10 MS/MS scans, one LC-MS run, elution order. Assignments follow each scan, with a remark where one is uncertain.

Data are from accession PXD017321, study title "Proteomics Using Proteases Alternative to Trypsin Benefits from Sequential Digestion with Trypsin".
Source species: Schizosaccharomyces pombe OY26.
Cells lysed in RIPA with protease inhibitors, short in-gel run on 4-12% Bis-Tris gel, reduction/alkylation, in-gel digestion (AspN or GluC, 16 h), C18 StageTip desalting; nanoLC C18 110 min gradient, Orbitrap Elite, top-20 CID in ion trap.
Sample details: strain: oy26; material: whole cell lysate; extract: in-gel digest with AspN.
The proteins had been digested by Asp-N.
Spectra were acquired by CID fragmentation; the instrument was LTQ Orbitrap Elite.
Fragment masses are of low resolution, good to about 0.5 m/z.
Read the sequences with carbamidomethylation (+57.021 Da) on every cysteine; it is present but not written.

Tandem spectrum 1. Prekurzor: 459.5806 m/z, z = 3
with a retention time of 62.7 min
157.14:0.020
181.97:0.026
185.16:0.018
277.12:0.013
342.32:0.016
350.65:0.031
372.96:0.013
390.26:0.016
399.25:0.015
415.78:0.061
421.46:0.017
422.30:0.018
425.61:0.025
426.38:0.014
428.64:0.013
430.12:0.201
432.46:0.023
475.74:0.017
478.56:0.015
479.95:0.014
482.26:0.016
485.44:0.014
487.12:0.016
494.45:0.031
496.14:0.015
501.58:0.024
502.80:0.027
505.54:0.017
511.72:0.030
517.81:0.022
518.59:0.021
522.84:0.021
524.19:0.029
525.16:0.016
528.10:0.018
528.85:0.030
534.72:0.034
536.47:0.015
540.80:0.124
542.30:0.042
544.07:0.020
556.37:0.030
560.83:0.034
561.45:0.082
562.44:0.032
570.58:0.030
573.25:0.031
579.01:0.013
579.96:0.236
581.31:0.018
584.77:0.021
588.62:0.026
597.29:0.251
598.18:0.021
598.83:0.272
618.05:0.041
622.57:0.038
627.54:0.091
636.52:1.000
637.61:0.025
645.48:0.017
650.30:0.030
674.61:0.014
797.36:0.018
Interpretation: DTKGKELSIGEIS [0.90]
Taxon: Schizosaccharomyces pombe
Assigned peaks: 636.52: b12^2; 579.96: b11^2; 430.12: b8^2; 627.54: b12-18^2

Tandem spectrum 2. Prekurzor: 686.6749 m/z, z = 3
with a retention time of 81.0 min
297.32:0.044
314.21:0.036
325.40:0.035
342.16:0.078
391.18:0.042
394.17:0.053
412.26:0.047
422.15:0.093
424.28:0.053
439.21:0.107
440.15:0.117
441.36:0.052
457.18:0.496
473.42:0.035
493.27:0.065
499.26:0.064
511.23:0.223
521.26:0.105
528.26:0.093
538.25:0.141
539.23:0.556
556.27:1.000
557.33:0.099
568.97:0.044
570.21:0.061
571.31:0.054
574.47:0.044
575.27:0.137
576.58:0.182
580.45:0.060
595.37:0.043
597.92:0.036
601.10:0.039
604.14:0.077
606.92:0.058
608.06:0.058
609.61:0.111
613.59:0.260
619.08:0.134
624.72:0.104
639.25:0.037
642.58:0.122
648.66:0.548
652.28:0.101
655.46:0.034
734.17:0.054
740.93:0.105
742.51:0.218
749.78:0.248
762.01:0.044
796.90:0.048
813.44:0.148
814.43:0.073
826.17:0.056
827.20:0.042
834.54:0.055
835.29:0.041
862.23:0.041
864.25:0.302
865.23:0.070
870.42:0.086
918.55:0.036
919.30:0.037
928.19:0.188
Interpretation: DSETKQTVRYFKPSWW [0.90]
Taxon: Schizosaccharomyces pombe
Assigned peaks: 648.66: y15^3; 457.18: y10^3; 864.25: y13^2; 749.78: y11^2; 742.51: b12^2; 576.58: y13^3 or y8-18^2; 813.44: y12^2; 575.27: y4; 834.54: b14^2; 391.18: y2

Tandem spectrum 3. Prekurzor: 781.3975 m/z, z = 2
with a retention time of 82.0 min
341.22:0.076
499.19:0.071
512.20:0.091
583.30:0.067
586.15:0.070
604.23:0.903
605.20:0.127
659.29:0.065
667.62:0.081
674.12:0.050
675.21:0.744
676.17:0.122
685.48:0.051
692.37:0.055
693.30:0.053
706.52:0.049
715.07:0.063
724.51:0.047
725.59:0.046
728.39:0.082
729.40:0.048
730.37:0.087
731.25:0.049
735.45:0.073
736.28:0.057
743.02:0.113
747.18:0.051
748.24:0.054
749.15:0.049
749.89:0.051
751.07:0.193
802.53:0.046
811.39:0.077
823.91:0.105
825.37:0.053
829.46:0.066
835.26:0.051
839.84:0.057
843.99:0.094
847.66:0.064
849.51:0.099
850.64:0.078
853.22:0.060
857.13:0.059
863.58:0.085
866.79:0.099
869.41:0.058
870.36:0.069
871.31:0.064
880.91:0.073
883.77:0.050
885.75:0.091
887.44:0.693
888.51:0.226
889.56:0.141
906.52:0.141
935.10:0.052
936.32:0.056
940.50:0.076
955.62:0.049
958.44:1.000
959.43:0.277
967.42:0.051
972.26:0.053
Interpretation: DIFAKQALAPDQSAS [0.90]
Taxon: Schizosaccharomyces pombe
Assigned peaks: 958.44: b9; 604.23: y6; 675.21: y7; 887.44: b8; 959.43: b9+i; 888.51: b8+i; 605.20: y6+i; 676.17: y7+i; 667.62: y13^2; 940.50: b9-18; 870.36: b8-17; 869.41: b8-18

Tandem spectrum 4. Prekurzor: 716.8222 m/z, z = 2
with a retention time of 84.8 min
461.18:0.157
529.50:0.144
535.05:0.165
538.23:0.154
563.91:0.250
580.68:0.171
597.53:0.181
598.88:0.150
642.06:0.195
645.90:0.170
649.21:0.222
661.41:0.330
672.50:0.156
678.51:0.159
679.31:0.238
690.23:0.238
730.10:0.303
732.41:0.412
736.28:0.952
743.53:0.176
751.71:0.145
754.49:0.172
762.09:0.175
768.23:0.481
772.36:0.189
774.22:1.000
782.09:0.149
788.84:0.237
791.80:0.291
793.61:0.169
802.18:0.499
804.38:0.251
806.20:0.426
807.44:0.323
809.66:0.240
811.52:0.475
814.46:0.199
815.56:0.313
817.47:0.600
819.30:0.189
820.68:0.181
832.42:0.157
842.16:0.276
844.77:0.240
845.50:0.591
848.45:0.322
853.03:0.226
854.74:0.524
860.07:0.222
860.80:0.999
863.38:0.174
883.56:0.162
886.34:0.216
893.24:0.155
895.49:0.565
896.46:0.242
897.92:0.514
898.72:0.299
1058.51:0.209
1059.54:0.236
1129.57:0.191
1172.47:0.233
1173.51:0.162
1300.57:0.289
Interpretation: DGMAYYASLAEKN [0.90]
Taxon: Schizosaccharomyces pombe
Assigned peaks: 895.49: y8; 732.41: y7; 661.41: y6; 1300.57: b12; 896.46: y8+i; 1172.47: b11; 1058.51: y9; 1129.57: y10; 772.36: b7; 1173.51: b11+i; 461.18: y4; 538.23: b5

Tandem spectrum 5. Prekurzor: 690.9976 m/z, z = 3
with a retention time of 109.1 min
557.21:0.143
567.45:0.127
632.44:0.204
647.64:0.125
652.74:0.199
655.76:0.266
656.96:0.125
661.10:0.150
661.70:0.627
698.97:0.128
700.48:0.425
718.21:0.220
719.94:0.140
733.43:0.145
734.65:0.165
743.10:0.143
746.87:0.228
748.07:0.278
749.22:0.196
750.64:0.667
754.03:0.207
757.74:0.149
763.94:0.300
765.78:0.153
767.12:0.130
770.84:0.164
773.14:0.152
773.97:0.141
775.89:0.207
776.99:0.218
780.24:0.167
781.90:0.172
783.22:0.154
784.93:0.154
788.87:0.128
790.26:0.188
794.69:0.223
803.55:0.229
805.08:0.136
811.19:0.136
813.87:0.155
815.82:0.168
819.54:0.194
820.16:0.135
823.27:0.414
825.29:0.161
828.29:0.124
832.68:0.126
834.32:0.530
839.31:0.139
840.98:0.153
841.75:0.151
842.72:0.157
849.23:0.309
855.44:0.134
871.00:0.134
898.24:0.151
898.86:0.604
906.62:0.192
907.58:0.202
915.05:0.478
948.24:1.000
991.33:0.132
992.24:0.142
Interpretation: DIEQAGFSPSHMVPGIEVSA [0.90]
Taxon: Schizosaccharomyces pombe
Assigned peaks: 948.24: b18^2; 898.86: b17^2; 834.32: b16^2; 700.48: b13^2; 557.21: b5

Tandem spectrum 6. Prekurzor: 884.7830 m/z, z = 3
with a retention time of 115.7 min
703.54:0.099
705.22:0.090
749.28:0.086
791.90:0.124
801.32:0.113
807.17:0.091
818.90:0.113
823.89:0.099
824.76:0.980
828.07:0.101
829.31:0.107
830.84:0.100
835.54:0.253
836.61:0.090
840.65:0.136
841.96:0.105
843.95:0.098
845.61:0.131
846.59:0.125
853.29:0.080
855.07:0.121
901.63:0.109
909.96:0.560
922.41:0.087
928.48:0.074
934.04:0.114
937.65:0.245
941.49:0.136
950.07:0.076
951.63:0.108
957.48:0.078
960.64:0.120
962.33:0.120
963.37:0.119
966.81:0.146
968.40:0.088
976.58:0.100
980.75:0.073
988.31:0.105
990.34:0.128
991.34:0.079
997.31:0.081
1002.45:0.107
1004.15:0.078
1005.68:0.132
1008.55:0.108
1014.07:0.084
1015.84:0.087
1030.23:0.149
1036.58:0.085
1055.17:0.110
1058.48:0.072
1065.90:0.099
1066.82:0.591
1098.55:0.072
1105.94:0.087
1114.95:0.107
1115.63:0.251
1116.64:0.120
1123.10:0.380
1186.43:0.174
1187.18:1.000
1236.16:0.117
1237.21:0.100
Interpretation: DSIESANREIKLWFQPSEIQVY [0.90]
Taxon: Schizosaccharomyces pombe
Assigned peaks: 824.76: b21^3; 909.96: b15^2; 835.54: y7; 1115.63: b10; 845.61: b14^2; 1116.64: b10+i; 1236.16: b21^2; 1002.45: b9; 836.61: y7+i; 1098.55: b10-17

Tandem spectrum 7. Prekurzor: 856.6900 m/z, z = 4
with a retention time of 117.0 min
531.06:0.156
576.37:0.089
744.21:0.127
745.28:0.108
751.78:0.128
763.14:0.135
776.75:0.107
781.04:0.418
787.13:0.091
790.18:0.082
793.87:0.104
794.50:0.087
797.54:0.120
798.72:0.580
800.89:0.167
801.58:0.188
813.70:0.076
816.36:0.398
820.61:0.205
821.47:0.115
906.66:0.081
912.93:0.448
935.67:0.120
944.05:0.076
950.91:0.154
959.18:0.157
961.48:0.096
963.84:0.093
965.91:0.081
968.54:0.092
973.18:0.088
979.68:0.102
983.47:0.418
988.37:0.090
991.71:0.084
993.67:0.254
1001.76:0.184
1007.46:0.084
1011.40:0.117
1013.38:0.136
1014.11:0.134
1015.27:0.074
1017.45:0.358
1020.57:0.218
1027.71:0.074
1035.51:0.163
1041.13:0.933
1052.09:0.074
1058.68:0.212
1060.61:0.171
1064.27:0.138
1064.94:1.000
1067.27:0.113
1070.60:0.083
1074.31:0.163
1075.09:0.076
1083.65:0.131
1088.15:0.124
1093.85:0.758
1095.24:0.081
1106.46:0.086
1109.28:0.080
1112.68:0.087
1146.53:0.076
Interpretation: DTGIGMTKNDLINNLGVIAKSGTKQFMEAAASGA [0.90]
Taxon: Schizosaccharomyces pombe
Assigned peaks: 912.93: y19^2; 800.89: b15^2; 935.67: b18^2; 576.37: y7; 1146.53: b11

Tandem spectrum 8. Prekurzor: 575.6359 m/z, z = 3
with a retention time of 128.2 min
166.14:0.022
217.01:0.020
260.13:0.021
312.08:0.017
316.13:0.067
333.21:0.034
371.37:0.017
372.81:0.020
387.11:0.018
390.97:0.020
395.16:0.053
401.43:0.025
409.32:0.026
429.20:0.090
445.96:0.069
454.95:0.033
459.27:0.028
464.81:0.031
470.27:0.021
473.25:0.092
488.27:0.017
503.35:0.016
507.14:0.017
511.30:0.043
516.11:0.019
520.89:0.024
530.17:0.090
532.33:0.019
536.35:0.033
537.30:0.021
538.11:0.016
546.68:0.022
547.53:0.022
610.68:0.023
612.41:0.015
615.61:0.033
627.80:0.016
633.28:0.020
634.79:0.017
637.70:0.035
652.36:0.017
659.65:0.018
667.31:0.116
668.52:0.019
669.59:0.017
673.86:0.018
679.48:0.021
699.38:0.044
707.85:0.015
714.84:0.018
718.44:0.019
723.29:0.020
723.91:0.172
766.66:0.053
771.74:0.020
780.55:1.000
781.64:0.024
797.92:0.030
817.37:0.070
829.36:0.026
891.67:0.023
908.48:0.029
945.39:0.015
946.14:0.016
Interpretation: DPVKDYVQLMKEIF [0.99]
Taxon: Schizosaccharomyces pombe
Assigned peaks: 780.55: b13^2 or y6; 723.91: b12^2; 667.31: y5; 473.25: b8^2; 530.17: b9^2; 817.37: b7; 454.95: y7^2; 536.35: y4; 908.48: y7; 409.32: b7^2; 166.14: y1

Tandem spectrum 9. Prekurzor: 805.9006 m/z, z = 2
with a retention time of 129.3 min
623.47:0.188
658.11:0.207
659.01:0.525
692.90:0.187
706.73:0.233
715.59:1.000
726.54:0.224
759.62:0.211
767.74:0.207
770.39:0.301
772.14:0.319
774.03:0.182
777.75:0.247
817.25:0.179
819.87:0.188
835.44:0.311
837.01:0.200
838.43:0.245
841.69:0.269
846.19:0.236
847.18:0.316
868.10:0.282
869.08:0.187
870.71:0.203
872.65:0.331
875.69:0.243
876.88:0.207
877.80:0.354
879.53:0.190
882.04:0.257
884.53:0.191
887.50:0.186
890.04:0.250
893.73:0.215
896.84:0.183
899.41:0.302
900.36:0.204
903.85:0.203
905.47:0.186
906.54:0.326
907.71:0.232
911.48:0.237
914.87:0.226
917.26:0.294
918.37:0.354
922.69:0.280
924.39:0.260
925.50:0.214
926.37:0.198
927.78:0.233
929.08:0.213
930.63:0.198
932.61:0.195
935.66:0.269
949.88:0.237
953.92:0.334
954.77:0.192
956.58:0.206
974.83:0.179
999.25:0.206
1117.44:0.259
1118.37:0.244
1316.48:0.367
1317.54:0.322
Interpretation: DWGSAAVEMGLKALY [0.30]
Assigned peaks: 715.59: b14^2; 659.01: b13^2; 1316.48: b13; 1317.54: b13+i; 924.39: y8; 1117.44: b11

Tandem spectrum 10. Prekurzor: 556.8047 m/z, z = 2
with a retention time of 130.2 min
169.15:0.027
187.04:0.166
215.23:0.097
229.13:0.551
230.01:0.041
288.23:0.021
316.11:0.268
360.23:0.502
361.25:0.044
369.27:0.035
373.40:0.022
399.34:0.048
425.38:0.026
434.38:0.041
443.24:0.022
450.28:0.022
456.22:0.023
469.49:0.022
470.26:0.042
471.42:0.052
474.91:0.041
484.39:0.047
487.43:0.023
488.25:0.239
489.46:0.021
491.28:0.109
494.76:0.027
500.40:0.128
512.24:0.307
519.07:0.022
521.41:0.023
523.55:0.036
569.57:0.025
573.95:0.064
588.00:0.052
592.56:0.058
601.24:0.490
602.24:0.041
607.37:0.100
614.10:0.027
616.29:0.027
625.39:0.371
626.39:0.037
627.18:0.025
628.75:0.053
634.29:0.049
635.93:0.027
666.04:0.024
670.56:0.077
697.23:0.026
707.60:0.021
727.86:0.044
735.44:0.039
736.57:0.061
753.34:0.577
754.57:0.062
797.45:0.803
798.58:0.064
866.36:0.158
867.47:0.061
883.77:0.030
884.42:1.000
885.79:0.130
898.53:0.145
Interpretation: DVTPVLQMPL [0.99]
Taxon: Schizosaccharomyces pombe
Assigned peaks: 884.42: b8; 797.45: y7; 753.34: b7; 229.13: y2; 360.23: y3; 601.24: y5; 625.39: b6; 512.24: b5; 316.11: b3; 488.25: y4; 187.04: a2; 866.36: b8-18; 898.53: y8; 607.37: b6-18; 215.23: b2; 798.58: y7+i; 361.25: y3+i; 470.26: y4-18; 602.24: y5+i; 735.44: b7-18; 626.39: b6+i; 288.23: a3